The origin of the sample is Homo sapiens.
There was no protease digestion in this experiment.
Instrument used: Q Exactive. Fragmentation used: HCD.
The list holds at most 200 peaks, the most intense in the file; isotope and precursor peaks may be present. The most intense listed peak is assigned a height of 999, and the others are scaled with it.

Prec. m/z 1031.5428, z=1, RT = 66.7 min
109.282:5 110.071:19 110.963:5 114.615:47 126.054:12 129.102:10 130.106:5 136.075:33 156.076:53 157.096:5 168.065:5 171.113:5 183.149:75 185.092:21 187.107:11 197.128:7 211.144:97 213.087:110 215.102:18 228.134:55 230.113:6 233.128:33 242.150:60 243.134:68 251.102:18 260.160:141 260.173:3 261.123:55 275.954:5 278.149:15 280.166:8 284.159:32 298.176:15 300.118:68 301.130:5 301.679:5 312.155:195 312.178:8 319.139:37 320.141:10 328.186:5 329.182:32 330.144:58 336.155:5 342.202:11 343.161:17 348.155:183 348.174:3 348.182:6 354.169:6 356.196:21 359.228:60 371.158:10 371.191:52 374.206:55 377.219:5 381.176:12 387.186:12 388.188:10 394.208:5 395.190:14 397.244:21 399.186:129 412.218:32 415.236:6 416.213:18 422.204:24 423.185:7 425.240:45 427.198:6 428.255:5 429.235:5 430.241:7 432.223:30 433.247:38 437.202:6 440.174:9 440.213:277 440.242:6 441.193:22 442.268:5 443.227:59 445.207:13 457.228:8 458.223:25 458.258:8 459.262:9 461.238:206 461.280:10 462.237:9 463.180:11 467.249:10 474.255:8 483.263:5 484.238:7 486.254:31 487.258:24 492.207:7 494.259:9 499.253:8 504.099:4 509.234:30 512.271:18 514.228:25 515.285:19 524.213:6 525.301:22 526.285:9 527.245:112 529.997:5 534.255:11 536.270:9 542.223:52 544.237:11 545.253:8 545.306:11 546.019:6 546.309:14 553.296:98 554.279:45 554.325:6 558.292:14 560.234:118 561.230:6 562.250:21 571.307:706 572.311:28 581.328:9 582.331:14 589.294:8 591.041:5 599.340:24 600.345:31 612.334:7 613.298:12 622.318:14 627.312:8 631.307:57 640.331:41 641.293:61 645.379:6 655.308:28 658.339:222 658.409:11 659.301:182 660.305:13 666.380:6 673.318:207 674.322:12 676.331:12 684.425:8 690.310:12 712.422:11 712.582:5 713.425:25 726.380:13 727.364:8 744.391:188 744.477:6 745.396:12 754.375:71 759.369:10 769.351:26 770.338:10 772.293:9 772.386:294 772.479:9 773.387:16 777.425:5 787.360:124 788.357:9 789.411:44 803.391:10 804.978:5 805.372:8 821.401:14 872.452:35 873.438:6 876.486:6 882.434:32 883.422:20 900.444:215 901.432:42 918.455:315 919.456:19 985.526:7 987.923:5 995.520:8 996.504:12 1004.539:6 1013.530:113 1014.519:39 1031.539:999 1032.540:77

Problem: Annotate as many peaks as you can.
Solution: y2 260.160; y3 359.228; y4 474.255; y5 571.307; y6 658.339; y7 821.401; y8 918.455; b2 211.144; b3 374.206; b4 461.238; b5 558.292; b6 673.318; b7 772.386; b8 900.444; y2-H2O 242.150; y4-NH3 457.228; y5-H2O 553.296; y5-NH3 554.279; y6-H2O 640.331; y7-H2O 803.391; y8-NH3 901.432; b4-H2O 443.227; b6-H2O 655.308; b7-H2O 754.375; b8-H2O 882.434; b8-NH3 883.422; a2 183.149; a7 744.391; a8 872.452; parent-H2O 1013.530; parent-NH3 1014.519; parent 1031.539; int SP-CO 157.096; int SP 185.092; int DV-CO 187.107; int PD 213.087; int DV 215.102; int VQ 228.134; int PY-CO 233.128; int YS 251.102; int PY 261.123; int SPD 300.118; int PDV 312.155; int PYS-H2O 330.144; int DVQ 343.161; int PYS 348.155; int SPDV 399.186; int PDVQ 440.213; int PYSP 445.207; int YSPD 463.180; int PYSPD 560.234; int PYSPDV 659.301; Y immonium 136.075; y5 isotope 572.311; int PYSPDV isotope 660.305; b6 isotope 674.322; a7 isotope 745.396; b7 isotope 773.387; y8 isotope 919.456; parent isotope 1032.540

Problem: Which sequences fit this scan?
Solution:
1. IPYSPDVQI - 99%

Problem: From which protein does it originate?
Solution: ER membrane protein complex subunit 1 (EMC1, Q8N766), residues 896 to 904.

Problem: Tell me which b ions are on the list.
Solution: b2, b3, b4, b5, b6, b7 and b8.

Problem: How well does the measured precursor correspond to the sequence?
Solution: The deviation from the calculated m/z of 1031.5408 is +2.0 ppm.

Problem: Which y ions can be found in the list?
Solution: y2, y3, y4, y5, y6, y7 and y8.